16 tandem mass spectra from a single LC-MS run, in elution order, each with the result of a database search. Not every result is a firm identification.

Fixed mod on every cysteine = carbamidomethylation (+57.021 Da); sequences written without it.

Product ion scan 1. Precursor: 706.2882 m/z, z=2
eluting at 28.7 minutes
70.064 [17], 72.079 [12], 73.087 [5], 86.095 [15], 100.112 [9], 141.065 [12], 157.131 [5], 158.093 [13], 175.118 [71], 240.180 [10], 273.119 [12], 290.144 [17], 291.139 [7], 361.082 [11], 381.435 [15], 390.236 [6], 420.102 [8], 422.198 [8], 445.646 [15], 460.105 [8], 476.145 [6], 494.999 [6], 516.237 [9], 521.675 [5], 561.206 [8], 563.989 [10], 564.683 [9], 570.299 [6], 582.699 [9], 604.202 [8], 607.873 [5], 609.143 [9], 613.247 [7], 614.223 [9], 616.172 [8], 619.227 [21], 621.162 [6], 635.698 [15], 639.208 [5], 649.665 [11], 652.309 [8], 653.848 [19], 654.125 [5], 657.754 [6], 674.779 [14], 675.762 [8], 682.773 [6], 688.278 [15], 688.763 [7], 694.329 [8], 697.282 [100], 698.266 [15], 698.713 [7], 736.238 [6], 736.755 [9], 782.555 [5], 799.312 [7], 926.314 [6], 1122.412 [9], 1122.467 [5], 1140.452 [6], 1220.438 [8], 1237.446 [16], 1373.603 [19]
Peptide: LAVSDEENPEDR with a calcium ion in place of two protons (+37.947 Da) (unlocalised) (highly likely, 90%)
Marked peaks: 70.06 is immonium P; 72.08 is immonium V; 86.10 is immonium L/I; 157.13 is a2+; 158.09 is y1-NH3+; 175.12 is y1+; 273.12 is y2-NH3+; 290.14 is y2+; 516.24 is y4+; 564.68 is y9++; 613.25 is y5-NH3+; 614.22 is y10++; 697.28 is precursor-H2O++; 926.31 is y7+; 1122.41 is b10+; 1237.45 is b11+

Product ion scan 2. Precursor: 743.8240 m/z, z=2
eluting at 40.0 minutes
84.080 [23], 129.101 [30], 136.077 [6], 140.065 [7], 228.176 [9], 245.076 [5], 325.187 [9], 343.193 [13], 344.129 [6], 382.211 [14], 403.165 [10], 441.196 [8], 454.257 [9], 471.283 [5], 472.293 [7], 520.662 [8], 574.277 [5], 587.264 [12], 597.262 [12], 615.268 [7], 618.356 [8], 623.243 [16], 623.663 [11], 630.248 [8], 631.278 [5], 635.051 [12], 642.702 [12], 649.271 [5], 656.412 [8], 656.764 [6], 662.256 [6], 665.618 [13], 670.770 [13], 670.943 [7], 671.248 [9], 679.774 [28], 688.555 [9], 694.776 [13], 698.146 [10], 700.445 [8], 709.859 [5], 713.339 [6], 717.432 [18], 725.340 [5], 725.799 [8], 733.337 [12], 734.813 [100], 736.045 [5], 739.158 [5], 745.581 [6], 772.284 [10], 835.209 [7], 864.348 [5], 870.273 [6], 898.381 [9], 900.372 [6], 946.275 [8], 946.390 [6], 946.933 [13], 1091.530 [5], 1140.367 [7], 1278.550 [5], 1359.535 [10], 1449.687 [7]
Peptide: KVDEDEDFPLNK, carrying a calcium ion in place of two protons (+37.947 Da) at an undetermined site (highly likely, 90%)
Marked peaks: 84.08 is immonium K-NH3; 129.10 is y1-H2O+; 325.19 is b3-H2O+; 343.19 is b3+; 454.26 is y4-NH3+; 471.28 is y4+; 587.26 is b5+; 618.36 is y5+; 630.25 is y10++; 662.26 is b11-NH3++; 670.77 is b11++; 671.25 is y11-NH3++; 679.77 is y11++; 734.81 is precursor-H2O++; 900.37 is y7+

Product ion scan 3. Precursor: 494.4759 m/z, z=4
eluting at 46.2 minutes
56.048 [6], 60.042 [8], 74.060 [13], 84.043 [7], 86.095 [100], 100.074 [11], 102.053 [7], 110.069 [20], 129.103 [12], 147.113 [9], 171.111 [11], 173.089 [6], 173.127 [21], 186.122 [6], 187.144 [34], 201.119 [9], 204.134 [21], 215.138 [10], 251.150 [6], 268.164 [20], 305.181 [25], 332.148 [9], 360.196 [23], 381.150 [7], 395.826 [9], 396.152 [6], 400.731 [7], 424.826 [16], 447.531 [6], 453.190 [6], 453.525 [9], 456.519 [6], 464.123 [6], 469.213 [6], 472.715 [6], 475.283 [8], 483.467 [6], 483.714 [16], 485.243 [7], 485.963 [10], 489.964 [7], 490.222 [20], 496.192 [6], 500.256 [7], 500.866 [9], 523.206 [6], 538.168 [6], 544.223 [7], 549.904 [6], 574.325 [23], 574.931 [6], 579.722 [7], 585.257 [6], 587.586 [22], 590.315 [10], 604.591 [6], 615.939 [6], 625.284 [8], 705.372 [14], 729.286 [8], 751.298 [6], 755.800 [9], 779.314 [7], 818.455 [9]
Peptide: TLIHGEDDEHSLDGITGK, carrying a calcium ion in place of two protons (+37.947 Da) at an undetermined site (highly likely, 90%)
Marked peaks: 74.06 is y1++; 84.04 is immonium E-H2O; 86.10 is immonium L/I; 110.07 is immonium H; 129.10 is y1-H2O+; 147.11 is y1+; 171.11 is internal GI; 186.12 is y2-H2O+; 187.14 is a2+; 204.13 is y2+; 215.14 is b2+; 251.15 is internal IH; 305.18 is y3+; 395.83 is b10+++; 424.83 is b11+++; 469.21 is y17++++; 475.28 is y5+; 489.96 is precursor-H2O++++; 490.22 is precursor-NH3++++; 500.87 is b13+++; 587.59 is y16+++; 590.32 is y6+; 625.28 is y17+++; 755.80 is y14++; 779.31 is b14++

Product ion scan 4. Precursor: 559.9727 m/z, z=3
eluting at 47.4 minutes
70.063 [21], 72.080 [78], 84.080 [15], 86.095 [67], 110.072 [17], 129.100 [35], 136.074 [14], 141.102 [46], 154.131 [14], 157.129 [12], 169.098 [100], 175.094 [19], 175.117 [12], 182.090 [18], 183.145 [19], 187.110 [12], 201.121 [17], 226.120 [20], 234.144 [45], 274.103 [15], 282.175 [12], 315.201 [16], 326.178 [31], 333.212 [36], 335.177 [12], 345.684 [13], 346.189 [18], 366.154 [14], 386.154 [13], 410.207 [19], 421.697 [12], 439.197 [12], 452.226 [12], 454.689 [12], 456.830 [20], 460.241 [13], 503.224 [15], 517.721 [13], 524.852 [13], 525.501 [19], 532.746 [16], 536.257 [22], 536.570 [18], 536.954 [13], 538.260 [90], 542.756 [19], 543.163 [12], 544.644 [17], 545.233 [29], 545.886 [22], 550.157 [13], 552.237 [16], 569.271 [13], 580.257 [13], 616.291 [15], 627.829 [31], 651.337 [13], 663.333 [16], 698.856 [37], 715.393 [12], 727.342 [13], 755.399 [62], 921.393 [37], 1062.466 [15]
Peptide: (+26)-AAIAAHEEGADVAIVSK (more likely than not, 75%) / something else (less likely, 25%)
Marked peaks: 72.08 is immonium V; 84.08 is immonium K-NH3; 86.10 is immonium L/I; 110.07 is immonium H; 129.10 is y1-H2O+; 141.10 is a2+; 169.10 is b2+; 234.14 is y2+; 315.20 is y3-H2O+; 333.21 is y3+; 345.68 is b7++; 410.21 is b8++; 627.83 is y12++; 663.33 is y13++; 698.86 is y14++; 755.40 is y15++; 1062.47 is b11+

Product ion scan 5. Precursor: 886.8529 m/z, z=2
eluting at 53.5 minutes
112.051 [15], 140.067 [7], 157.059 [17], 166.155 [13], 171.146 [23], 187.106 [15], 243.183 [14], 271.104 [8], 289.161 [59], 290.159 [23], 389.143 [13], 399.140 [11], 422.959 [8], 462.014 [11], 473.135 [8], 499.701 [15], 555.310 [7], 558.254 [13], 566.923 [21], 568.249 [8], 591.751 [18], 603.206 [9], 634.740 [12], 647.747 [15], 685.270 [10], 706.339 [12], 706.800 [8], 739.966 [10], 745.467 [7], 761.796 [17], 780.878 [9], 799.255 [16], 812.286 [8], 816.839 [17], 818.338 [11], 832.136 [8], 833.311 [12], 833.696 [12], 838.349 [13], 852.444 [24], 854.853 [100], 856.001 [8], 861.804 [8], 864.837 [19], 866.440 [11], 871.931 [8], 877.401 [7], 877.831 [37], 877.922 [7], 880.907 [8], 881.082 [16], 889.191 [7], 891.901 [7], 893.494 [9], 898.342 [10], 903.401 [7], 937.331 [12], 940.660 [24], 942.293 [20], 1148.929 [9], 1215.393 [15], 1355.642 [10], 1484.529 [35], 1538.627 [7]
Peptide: unidentified

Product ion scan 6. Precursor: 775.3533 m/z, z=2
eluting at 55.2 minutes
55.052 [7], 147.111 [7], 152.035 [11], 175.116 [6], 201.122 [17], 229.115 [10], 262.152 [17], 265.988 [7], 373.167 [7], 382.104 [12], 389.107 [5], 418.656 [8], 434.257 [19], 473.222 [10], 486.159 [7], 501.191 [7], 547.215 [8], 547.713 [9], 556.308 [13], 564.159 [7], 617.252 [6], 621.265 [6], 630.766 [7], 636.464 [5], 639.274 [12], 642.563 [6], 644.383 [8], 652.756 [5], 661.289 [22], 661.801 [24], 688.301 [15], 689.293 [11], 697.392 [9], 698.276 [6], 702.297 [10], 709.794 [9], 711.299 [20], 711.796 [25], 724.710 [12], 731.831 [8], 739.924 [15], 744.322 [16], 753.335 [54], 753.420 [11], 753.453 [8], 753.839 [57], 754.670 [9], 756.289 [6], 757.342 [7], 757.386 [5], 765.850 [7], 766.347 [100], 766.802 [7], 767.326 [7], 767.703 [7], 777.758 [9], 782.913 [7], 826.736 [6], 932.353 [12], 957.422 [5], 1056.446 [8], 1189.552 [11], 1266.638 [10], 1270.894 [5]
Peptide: no reliable match

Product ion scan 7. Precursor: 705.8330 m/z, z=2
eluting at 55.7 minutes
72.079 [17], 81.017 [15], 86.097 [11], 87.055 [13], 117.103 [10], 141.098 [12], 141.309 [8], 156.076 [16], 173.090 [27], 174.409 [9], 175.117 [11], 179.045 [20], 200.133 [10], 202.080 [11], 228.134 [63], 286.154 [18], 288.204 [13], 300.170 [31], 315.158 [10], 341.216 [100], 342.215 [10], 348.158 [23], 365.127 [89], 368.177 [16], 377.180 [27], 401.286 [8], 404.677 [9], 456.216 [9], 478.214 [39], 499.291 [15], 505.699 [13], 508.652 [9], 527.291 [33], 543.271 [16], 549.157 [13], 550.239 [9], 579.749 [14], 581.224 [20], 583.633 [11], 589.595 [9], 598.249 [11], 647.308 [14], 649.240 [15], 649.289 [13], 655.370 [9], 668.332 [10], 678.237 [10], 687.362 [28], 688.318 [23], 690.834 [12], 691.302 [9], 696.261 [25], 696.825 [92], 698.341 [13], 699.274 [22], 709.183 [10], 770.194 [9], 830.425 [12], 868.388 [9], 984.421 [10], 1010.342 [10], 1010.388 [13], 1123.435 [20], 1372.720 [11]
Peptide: LSNLDDANEIIR and a calcium ion in place of two protons (+37.947 Da), position not fixed by the fragments (about even, 40%) / something else (about even, 60%)
Marked peaks: 86.10 is immonium L/I; 87.06 is immonium N; 175.12 is y1+; 288.20 is y2+; 401.29 is y3+; 581.22 is b5+; 649.29 is y11++; 678.24 is b6-H2O+; 696.26 is b6+; 696.83 is precursor-H2O++; 830.43 is y7+; 1010.39 is b9+

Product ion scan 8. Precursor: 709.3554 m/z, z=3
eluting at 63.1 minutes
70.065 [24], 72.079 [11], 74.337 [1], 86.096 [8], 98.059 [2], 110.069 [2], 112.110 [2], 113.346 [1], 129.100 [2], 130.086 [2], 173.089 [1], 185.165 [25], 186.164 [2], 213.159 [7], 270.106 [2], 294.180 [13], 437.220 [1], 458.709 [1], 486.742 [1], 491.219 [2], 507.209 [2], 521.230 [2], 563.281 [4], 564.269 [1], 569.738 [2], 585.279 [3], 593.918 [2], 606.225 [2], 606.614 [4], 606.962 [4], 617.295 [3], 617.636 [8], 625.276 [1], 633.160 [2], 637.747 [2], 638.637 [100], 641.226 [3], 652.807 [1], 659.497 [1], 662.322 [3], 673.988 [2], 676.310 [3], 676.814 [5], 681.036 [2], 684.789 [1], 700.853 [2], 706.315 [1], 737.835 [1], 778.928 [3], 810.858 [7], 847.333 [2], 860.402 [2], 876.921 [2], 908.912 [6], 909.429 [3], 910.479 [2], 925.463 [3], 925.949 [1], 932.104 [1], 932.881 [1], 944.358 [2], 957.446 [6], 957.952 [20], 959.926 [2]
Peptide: LVPPGSTTVATM(ox)SSPVPGDFK with a sodium ion in place of a proton (+21.982 Da); the site is not settled (about even, 40%) / something else (about even, 60%)
Marked peaks: 70.07 is immonium P; 72.08 is immonium V; 86.10 is immonium L/I; 129.10 is y1-H2O+; 130.09 is y1-NH3+; 185.17 is a2+; 213.16 is b2+; 294.18 is y2+; 638.64 is y19+++; 737.84 is y14++; 860.40 is y17++; 876.92 is y18-CH4SO++; 908.91 is y18++; 957.45 is y19++

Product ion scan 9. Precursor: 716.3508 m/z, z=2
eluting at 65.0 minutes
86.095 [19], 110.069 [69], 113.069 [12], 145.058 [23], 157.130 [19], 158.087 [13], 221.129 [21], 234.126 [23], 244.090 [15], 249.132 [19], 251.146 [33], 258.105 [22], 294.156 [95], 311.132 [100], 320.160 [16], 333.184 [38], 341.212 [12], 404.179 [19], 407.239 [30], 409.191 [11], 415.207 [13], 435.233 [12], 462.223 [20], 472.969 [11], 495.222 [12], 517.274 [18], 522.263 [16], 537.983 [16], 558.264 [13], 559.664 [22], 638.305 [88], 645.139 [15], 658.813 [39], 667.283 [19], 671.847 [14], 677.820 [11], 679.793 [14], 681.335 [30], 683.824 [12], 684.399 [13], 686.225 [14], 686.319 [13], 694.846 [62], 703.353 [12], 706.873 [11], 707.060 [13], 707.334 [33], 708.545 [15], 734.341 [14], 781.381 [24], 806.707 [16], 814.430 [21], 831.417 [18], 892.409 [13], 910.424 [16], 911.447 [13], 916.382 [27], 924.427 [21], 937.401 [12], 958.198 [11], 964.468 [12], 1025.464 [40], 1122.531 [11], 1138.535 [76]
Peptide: (carb)-LHLDETFAEGTR (highly likely, 85%) / something else (less likely, 15%)
Matched intensity: 40%
Marked peaks: 86.10 is immonium L/I; 110.07 is immonium H; 294.16 is b2+; 320.16 is internal TFA; 333.18 is y3+; 407.24 is b3+; 462.22 is y4+; 495.22 is internal HLDE; 522.26 is b4+; 638.31 is y11++; 707.33 is precursor-H2O++; 734.34 is b6-H2O+; 781.38 is y7+; 892.41 is y8-H2O+; 910.42 is y8+; 1025.46 is y9+; 1138.54 is y10+

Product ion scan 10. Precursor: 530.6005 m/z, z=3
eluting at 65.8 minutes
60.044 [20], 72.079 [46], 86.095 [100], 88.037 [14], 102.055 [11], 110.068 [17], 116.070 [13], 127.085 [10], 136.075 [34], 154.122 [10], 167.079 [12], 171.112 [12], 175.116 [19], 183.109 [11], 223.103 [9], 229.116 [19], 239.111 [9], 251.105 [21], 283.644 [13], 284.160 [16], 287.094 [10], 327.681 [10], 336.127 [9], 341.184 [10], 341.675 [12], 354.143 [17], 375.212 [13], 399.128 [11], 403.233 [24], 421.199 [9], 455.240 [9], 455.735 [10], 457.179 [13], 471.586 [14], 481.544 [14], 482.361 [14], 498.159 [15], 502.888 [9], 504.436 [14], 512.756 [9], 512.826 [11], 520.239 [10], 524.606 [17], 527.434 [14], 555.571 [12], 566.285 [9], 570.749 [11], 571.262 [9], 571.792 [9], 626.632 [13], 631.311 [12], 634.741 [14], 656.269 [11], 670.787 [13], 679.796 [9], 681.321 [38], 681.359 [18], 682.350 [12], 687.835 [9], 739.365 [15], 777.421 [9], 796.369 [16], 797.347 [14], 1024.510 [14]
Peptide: LDTHLTLDDYVT(fo)R (highly likely, 85%) / something else (less likely, 15%)
Matched intensity: 37%
Marked peaks: 72.08 is immonium V; 86.10 is immonium L/I; 136.08 is immonium Y; 175.12 is y1+; 229.12 is b2+; 341.18 is b6++; 354.14 is internal DTH; 403.23 is y3+; 455.24 is b8++; 512.76 is b9++; 566.29 is y4+; 681.32 is y5+; 681.36 is b6+; 1024.51 is b9+

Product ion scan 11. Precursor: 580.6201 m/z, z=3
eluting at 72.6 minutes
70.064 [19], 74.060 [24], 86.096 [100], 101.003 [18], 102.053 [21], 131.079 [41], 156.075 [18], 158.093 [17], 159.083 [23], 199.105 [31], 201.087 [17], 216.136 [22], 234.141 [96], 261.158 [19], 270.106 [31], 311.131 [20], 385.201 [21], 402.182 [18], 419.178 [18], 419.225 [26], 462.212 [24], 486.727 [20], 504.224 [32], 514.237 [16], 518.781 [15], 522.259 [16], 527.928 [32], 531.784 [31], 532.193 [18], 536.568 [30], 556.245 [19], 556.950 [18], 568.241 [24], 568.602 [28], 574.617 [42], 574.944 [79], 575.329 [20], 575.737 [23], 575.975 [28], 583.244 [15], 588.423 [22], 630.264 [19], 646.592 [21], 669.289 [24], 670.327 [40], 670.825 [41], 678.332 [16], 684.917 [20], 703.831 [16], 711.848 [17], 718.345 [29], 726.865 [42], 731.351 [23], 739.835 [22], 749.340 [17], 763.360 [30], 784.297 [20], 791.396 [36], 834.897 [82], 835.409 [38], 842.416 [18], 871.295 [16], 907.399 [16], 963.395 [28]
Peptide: unknown

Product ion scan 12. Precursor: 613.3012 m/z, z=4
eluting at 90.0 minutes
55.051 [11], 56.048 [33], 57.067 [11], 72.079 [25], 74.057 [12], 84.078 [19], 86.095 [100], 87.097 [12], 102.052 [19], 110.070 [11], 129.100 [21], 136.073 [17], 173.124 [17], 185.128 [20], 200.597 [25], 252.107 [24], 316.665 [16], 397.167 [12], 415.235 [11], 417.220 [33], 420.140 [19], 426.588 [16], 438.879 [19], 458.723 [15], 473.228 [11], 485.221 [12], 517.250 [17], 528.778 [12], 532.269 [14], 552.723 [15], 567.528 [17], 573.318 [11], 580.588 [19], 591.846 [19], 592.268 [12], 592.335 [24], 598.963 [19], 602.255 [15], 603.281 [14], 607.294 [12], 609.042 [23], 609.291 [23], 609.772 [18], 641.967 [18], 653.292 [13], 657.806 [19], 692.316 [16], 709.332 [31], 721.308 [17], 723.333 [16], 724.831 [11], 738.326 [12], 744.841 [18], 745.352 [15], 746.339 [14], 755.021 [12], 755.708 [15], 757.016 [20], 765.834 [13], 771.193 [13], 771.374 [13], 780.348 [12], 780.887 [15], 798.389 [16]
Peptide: unknown

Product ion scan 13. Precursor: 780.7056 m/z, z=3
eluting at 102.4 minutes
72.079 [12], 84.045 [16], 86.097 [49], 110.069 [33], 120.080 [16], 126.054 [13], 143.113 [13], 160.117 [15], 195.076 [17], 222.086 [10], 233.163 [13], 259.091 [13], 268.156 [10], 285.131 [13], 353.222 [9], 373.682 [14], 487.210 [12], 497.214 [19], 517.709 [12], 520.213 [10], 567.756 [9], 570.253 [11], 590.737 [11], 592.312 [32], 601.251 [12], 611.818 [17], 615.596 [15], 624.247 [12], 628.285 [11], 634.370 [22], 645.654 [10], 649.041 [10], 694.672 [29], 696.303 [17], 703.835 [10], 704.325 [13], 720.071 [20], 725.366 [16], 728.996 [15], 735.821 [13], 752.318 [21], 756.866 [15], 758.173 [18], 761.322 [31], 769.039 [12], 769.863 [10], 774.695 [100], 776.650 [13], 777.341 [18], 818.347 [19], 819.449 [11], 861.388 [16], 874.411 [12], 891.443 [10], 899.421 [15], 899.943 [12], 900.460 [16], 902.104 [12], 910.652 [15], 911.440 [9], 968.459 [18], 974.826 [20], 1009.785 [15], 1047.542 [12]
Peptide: unassigned

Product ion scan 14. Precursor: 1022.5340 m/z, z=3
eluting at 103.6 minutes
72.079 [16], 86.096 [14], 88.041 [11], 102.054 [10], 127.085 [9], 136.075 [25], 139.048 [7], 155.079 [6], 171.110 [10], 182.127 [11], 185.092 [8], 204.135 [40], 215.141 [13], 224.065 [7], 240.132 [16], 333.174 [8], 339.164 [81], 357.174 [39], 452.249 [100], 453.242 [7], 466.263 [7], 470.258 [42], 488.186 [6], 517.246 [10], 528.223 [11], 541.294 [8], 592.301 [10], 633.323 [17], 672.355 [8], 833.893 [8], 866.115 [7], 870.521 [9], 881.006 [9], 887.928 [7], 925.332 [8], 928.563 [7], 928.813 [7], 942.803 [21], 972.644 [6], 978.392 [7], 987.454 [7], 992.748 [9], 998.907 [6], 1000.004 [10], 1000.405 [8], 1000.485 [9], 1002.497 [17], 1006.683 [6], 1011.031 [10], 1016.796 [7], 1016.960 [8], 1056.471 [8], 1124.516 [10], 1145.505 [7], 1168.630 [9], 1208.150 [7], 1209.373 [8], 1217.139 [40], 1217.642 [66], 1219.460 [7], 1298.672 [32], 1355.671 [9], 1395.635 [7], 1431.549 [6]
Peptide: (fo)-GVATLYPETIHIVTLADTGVEKPADLEGK (less likely, 35%) / something else (more likely than not, 65%)
Marked peaks: 72.08 is immonium V; 86.10 is immonium L/I; 102.05 is immonium E; 136.08 is immonium Y; 185.09 is b2+; 204.14 is y2+; 333.17 is y3+; 339.16 is b4-H2O+; 357.17 is b4+; 452.25 is b5-H2O+; 470.26 is b5+; 633.32 is b6+; 1168.63 is y22++; 1208.15 is y23-H2O++; 1217.14 is y23++; 1217.64 is b23++; 1298.67 is y24++

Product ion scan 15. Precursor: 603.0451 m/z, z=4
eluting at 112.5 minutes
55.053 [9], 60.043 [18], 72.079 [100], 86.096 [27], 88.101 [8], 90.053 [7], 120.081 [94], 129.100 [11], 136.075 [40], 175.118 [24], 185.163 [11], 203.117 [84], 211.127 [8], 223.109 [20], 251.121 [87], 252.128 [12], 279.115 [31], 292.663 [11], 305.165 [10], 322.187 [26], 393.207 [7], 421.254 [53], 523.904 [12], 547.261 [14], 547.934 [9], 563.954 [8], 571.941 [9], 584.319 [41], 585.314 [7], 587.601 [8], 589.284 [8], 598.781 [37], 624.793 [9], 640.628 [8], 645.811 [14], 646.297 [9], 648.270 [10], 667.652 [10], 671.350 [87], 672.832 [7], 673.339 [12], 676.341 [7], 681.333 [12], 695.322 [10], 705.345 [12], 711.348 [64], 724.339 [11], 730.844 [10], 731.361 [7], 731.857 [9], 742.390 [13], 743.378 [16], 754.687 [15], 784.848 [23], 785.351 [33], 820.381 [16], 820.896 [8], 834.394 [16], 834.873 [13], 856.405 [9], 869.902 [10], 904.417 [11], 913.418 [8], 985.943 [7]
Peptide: FMLVDDKLPELDNVASYVFR and a calcium ion in place of two protons (+37.947 Da), position not fixed by the fragments (highly likely, 90%)
Marked peaks: 60.04 is immonium S; 72.08 is immonium V; 86.10 is immonium L/I; 120.08 is immonium F; 136.08 is immonium Y; 175.12 is y1+; 251.12 is a2+; 279.12 is b2+; 292.66 is y4++; 305.17 is y2-NH3+; 322.19 is y2+; 421.25 is y3+; 584.32 is y4+; 598.78 is precursor-NH3++++; 671.35 is y5+; 705.35 is y12++; 742.39 is y6+; 754.69 is y19+++; 784.85 is b13++; 785.35 is b13++ M+1; 834.39 is b14++; 869.90 is b15++; 904.42 is b16-H2O++; 913.42 is b16++; 985.94 is b17-H2O++

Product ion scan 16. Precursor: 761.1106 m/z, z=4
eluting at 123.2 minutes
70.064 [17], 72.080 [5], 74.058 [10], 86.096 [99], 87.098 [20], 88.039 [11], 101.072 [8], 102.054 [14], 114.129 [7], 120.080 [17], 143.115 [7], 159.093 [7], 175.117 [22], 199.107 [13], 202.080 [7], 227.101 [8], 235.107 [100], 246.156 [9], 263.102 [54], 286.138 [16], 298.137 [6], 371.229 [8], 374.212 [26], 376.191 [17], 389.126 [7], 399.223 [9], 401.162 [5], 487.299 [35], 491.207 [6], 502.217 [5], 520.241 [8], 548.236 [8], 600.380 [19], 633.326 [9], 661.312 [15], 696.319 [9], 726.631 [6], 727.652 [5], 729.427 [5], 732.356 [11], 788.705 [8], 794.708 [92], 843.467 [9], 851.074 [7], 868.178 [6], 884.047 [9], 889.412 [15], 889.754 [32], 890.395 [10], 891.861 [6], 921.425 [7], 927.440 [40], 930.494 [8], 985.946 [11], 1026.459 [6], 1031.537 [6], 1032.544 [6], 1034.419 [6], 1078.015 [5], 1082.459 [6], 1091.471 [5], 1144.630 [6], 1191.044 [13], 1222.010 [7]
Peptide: DFLDGLPEALEEYHDMITSNEILQAR and a sodium ion in place of a proton (+21.982 Da), position not fixed by the fragments (highly likely, 90%)
Marked peaks: 70.06 is immonium P; 86.10 is immonium L/I; 87.10 is immonium L/I M+1; 88.04 is a1+; 101.07 is immonium Q; 102.05 is immonium E; 120.08 is immonium F; 175.12 is y1+; 199.11 is internal PE-CO; 202.08 is internal SN; 227.10 is internal PE; 235.11 is a2+; 246.16 is y2+; 263.10 is b2+; 286.14 is internal LDG; 298.14 is internal PEA; 374.21 is y3+; 376.19 is b3+; 399.22 is internal LDGL; 487.30 is y4+; 491.21 is b4+; 520.24 is a5+; 548.24 is b5+; 600.38 is y5+; 633.33 is a6+; 661.31 is b6+; 729.43 is y6+; 732.36 is y25++++; 843.47 is y7+; 851.07 is y22+++; 889.41 is y23+++; 889.75 is y23+++ M+1; 921.43 is y15++; 930.49 is y8+; 985.95 is y16++; 1031.54 is y9+; 1032.54 is y9+ M+1; 1078.02 is y18++; 1144.63 is y10+; 1191.04 is y20++

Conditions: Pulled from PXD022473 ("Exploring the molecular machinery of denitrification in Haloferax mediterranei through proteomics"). The sample material stems from Haloferax mediterranei ATCC 33500. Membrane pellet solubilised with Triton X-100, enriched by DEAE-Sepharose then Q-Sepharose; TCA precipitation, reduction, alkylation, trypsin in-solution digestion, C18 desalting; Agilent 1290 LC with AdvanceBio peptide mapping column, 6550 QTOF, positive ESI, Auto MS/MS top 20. Conditions of this sample: strain: R-4 (ATCC 33500); material: membrane fraction (detergent micelles); genotype: wild type; treatment: anaerobic with 50 mM nitrate (denitrifying); time: 6 days anaerobic incubation; medium: 20% salt water with 0.5% yeast extract; extract: Triton X-100 solubilised membrane proteins; method: reversed-phase peptide LC, positive ESI QTOF, Auto MS/MS. Enzymatic digestion was performed using trypsin. The technique used to fragment the peptides was CID.